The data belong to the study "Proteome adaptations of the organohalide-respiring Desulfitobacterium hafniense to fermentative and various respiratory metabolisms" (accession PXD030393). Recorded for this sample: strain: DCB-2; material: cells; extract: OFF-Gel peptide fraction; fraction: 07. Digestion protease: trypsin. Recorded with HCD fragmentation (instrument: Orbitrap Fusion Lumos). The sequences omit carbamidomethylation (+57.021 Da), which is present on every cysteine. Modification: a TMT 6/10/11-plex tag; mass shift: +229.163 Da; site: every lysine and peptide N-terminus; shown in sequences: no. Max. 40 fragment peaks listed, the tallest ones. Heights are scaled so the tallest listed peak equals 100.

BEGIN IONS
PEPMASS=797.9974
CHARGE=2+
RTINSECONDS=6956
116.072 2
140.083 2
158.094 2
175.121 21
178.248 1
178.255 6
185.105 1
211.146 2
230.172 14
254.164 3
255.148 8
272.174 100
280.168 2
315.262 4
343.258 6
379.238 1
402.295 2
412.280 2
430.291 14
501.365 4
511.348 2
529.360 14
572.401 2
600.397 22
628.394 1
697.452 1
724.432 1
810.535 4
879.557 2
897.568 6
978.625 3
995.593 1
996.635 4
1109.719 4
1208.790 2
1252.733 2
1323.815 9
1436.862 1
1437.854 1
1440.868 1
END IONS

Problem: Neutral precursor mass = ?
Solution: Result 1593.980 Da; calc: (m/z − 1.00728) × 2.

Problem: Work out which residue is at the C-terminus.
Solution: Arginine, R.

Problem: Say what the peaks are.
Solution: 175.121 y1 +R; 272.174 y2 +P; 995.593 y9; 1252.733 y12 +SVA; 343.258 b1 +L; 430.291 b2 +S; 529.360 b3 +V; 600.397 b4 +A; 697.452 b5 +P; 810.535 b6 +L; 897.568 b7 +S; 996.635 b8 +V; 1109.719 b9 +L; 1208.790 b10 +V; 1323.815 b11 +D; 158.094 y1-NH3; 254.164 y2-H2O; 255.148 y2-NH3; 412.280 b2-H2O; 511.348 b3-H2O; 879.557 b7-H2O; 978.625 b8-H2O; 315.262 a1; 402.295 a2; 501.365 a3; 572.401 a4; 211.146 internal-PL; 230.172 cleaved tag

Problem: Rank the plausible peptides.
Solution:
  LSVAPLSVLVDPR, probability 0.99

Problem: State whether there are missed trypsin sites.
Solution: Missed sites: 0.

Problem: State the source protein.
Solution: Cobalamin synthesis protein P47K (Dhaf_1916, B8FR41), residues 116 to 128.

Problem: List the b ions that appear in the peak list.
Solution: b1, b2, b3, b4, b5, b6, b7, b8, b9, b10 and b11.

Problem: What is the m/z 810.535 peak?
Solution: The ion observed at m/z 810.535 is b6. It represents the first 6 residues (LSVAPL), charge 1+.